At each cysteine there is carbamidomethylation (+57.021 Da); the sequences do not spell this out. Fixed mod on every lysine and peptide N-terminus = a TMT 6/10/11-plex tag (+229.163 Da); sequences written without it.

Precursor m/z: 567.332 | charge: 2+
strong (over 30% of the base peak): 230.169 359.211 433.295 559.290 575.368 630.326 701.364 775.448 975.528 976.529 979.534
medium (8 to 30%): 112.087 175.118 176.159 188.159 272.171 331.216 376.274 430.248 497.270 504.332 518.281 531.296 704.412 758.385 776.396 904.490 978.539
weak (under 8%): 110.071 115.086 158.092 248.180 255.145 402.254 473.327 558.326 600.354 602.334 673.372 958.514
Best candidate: EAEAAGK (secure, 99%)
Modified residues: only the fixed ones | Explained intensity: 59% | Cleavages seen: 6 of 6 | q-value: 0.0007 | Residues the ladder does not order: none
Peak labels: 230.169: whole tag | 559.290: b3 | 359.211: b1 | 775.448: y6 | 575.368: y4 | 433.295: y2 | 630.326: b4 | 701.364: b5 | 504.332: y3 | 331.216: a1 | 430.248: b2 | 704.412: y5 | 376.274: y1 | 758.385: b6 | 531.296: a3 | 402.254: a2 | 602.334: a4 | 558.326: parent-H2O++ | 673.372: a5

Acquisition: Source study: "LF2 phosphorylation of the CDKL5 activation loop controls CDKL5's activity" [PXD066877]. The sample material stems from Chlamydomonas reinhardtii. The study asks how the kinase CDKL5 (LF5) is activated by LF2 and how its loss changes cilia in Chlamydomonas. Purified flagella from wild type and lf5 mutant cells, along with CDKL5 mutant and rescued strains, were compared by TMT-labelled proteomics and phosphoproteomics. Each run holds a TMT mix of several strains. Cleavage enzyme: trypsin. Precursors were fragmented using HCD.